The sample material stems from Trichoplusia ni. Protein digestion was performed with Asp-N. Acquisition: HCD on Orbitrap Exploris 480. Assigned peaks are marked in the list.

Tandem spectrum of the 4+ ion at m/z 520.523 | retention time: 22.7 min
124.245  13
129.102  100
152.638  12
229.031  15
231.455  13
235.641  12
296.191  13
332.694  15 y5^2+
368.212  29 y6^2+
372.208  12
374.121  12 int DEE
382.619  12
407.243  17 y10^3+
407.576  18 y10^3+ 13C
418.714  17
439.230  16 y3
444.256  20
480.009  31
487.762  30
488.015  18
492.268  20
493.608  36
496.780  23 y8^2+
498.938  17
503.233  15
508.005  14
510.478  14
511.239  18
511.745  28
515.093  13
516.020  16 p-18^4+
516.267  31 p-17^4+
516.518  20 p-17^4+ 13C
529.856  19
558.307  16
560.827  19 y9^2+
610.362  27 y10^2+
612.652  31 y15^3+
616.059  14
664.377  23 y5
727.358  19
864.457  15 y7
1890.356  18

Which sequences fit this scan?
* DKDKDEEVKKEAPKTRY, confident, 99%